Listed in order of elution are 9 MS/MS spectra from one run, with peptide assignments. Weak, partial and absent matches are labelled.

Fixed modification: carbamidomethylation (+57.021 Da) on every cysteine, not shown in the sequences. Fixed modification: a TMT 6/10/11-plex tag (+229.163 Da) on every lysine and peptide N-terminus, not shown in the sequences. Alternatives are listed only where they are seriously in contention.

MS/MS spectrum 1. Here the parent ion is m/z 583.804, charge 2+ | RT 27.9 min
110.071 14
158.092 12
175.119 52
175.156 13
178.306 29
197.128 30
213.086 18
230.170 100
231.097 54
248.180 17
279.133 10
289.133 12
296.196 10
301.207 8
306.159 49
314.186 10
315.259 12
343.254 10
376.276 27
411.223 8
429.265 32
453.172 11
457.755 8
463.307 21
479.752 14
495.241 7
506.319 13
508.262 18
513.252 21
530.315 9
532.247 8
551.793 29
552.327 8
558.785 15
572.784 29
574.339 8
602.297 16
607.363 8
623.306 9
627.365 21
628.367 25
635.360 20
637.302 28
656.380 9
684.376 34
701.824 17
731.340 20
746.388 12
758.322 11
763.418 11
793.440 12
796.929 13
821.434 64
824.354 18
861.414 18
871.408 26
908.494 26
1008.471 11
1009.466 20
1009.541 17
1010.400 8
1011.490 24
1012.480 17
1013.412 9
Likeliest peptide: IYEQNDR, 0.55
Neutral mass: 1165.593 Da
What each peak is: y1-NH3 158.092, y1 175.119, tag ion 230.170, a1 315.259, b1 343.254, b2 506.319, y4 532.247, a3 607.363, b3 635.360, b4-NH3 746.388, b4 763.418, y6 824.354

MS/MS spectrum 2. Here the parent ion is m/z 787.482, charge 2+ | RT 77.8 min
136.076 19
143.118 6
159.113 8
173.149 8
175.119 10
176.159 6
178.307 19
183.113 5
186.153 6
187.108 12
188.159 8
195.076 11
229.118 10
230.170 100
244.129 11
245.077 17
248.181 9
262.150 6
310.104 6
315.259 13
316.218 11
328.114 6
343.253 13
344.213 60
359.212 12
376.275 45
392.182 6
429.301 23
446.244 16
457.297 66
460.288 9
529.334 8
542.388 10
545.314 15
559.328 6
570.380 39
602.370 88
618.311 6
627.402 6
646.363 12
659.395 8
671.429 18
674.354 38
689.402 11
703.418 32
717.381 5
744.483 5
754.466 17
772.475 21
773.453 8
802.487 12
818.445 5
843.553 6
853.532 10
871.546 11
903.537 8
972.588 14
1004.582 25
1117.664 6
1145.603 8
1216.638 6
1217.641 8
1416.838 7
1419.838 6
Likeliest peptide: NLITTVTPEK, 0.99
Calculated mass: 1572.9493 Da
Neutral mass: 1572.949 Da
What each peak is: tag ion 230.170, a1 316.218, b1 344.213, y1 376.275, a2 429.301, b2 457.297, a3 542.388, b3 570.380, y3 602.370, b4 671.429, y4 703.418, a5 744.483, b5-H2O 754.466, b5 772.475, y5 802.487, a6 843.553, b6-H2O 853.532, b6 871.546, y6 903.537, b7 972.588, y7 1004.582, y8 1117.664

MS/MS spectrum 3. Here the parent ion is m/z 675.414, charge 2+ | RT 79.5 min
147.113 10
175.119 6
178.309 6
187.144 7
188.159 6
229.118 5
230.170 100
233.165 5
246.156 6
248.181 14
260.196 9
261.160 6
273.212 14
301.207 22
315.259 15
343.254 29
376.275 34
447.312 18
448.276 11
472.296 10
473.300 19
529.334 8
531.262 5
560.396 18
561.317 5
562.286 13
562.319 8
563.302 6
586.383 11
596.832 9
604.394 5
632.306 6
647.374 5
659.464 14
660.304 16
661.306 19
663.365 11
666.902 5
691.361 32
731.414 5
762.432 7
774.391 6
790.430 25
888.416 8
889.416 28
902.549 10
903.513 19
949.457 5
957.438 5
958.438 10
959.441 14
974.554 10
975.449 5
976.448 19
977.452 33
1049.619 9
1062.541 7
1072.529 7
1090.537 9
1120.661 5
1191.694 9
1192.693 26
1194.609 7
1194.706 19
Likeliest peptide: AFNEVLAK, 0.99
Calculated mass: 1348.8120 Da
Species: Mus musculus
Neutral mass: 1348.813 Da
What each peak is: tag ion 230.170, a1 273.212, b1 301.207, y1 376.275, y2 447.312, b2 448.276, y3 560.396, b3 562.319, y4 659.464, a4 663.365, p-NH3++ 666.902, b4 691.361, a5 762.432, b5 790.430, y6 902.549, b6 903.513, b7 974.554, y7 1049.619

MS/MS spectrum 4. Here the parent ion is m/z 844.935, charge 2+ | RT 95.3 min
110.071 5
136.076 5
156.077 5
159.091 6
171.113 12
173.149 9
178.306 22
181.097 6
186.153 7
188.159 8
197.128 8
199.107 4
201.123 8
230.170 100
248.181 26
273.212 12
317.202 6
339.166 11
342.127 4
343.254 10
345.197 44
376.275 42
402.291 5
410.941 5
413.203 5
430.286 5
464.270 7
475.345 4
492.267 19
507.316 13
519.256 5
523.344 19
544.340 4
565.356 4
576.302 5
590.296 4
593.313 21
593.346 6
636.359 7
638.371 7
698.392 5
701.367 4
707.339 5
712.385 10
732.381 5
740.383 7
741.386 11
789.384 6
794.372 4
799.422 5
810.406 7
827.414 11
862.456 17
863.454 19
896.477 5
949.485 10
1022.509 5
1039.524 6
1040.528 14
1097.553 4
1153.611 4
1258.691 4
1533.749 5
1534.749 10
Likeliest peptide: DFTFSPEEMK, 0.99
Calculated mass: 1687.8533 Da
Species: Mus musculus
Neutral mass: 1687.855 Da
What each peak is: tag ion 230.170, a1 317.202, b1 345.197, y1 376.275, a2 464.270, b2 492.267, y2 507.316, y8-H2O++ 590.296, b3 593.313, y3 636.359, a4 712.385, b4 740.383, a5 799.422, b5 827.414, y5 862.456, y6 949.485

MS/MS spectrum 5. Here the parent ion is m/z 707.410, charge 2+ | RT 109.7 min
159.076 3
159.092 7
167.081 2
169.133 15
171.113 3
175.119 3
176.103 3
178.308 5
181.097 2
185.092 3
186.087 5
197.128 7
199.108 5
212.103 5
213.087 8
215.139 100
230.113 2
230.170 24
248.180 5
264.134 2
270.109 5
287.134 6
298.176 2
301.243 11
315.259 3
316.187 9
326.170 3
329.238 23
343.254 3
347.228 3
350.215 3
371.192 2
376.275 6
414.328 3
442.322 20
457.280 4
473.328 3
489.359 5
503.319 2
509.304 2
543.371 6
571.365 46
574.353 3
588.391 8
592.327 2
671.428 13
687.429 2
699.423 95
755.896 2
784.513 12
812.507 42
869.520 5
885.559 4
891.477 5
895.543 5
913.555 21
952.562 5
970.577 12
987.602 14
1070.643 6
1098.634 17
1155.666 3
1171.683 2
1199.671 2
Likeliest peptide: VLEQLTGQTPV, 0.99
Calculated mass: 1412.8078 Da
Species: Mus musculus
Neutral mass: 1412.805 Da
What each peak is: TG internal 159.076, TP-CO internal 171.113, TP-H2O internal 181.097, GQ internal 186.087, y2-H2O 197.128, TP internal 199.108, QT-H2O internal 212.103, y2 215.139, QT internal 230.113, tag ion 230.170, TGQ internal 287.134, y3-H2O 298.176, a1 301.243, y3 316.187, b1 329.238, LEQ internal 371.192, a2 414.328, b2 442.322, a3 543.371, b3 571.365, a4 671.428, b4 699.423, a5 784.513, b5 812.507, a6 885.559, b6-H2O 895.543, b6 913.555, b7-H2O 952.562, b7 970.577, a8 1070.643, b8 1098.634, a9 1171.683, b9 1199.671

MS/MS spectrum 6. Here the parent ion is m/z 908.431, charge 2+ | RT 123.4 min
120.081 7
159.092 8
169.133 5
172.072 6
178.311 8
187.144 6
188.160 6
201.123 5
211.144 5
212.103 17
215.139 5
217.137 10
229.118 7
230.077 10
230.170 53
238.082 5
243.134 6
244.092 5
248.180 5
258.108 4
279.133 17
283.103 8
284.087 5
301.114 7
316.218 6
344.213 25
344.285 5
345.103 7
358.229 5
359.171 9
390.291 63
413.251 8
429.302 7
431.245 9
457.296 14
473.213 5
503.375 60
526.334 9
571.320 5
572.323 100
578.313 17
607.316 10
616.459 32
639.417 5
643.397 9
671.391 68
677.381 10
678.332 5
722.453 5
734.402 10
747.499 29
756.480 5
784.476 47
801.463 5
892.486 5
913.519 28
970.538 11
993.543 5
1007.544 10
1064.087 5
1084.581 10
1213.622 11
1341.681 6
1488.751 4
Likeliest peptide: NSFVGWNTEWSPY, 0.50
Neutral mass: 1814.847 Da
What each peak is: imm. F 120.081, imm. W 159.092, tag ion 230.170, y2 279.133, a1 316.218, b1 344.213, b2 431.245, b3 578.313, b4 677.381, b5 734.402

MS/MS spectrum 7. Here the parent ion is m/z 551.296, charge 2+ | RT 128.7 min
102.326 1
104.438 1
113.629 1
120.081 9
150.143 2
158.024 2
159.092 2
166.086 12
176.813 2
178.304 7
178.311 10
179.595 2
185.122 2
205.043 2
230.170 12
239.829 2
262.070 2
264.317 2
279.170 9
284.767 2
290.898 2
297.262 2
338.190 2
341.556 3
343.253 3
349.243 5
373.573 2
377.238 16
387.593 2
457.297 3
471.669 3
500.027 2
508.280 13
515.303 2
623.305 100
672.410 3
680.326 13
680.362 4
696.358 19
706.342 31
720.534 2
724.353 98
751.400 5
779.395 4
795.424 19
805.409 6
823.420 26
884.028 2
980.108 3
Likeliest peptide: FMDTVIF, 0.99
Calculated mass: 1100.5779 Da
Species: Mus musculus
Neutral mass: 1100.577 Da
What each peak is: imm. F 120.081, y1 166.086, tag ion 230.170, y2 279.170, a1 349.243, b1 377.238, b2 508.280, b3 623.305, a4 696.358, b4-H2O 706.342, b4 724.353, a5 795.424, b5-H2O 805.409, b5 823.420

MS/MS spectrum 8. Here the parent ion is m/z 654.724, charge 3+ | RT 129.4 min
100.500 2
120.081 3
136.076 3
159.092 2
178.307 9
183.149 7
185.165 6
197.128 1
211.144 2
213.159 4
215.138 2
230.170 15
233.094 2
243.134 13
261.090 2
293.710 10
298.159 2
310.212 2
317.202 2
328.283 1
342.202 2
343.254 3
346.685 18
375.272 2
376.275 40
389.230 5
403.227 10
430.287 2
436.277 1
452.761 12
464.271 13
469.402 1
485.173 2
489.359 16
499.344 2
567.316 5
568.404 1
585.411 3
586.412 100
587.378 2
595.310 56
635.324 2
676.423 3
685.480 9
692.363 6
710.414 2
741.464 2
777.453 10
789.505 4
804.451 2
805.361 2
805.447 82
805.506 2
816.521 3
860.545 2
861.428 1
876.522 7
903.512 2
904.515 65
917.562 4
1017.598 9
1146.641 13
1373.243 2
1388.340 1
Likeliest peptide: SFMPIVLEMVPLK, 0.99
Calculated mass: 1961.1499 Da
Neutral mass: 1961.150 Da
What each peak is: imm. F 120.081, PI-CO internal 183.149, IV-CO internal 185.165, VP internal 197.128, PI internal 211.144, IV internal 213.159, LE-CO internal 215.138, tag ion 230.170, EM-CO internal 233.094, LE internal 243.134, EM internal 261.090, y3++ 293.710, PIV internal 310.212, b1 317.202, VLE internal 342.202, y1 376.275, a2 436.277, b2 464.271, y2 489.359, a3 567.316, y3-H2O 568.404, y3 586.412, b3 595.310, y4 685.480, b4 692.363, a5 777.453, b5 805.447, y5 816.521, a6 876.522, b6 904.515, b7 1017.598, b8 1146.641

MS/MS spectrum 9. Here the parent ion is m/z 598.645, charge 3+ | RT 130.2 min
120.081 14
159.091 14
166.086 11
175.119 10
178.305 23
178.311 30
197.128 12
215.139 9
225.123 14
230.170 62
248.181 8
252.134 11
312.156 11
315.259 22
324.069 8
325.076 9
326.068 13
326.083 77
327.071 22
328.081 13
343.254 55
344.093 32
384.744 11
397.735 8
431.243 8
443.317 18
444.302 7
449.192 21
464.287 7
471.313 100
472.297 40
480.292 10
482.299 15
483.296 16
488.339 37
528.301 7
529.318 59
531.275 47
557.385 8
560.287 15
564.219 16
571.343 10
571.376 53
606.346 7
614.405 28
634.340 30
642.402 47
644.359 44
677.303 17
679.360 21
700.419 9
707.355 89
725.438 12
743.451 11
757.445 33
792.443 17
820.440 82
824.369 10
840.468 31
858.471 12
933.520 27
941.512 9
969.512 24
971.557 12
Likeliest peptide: WDLLVNFLDCNR, 0.90
Calculated mass: 1792.9133 Da
Species: Mus musculus
Neutral mass: 1792.913 Da
What each peak is: imm. F 120.081, imm. W 159.091, y1 175.119, tag ion 230.170, y3 449.192, b2 531.275, y4 564.219, b3 644.359, y5 677.303, b4 757.445, y6 824.369

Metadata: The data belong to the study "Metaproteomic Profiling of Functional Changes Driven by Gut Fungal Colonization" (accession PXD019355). The specimen is from Mus musculus. Jejunal tissue lysed by bead-beating, trypsin digested, TMT 6-plex labelled, C18 nanoLC 120 min gradient, Orbitrap Fusion Lumos with MS2 and MS3 (SPS) acquisition. Experimental condition: material: jejunal tissue. Peptides were generated by digestion with trypsin. MS/MS on Orbitrap Fusion Lumos, fragmentation by HCD.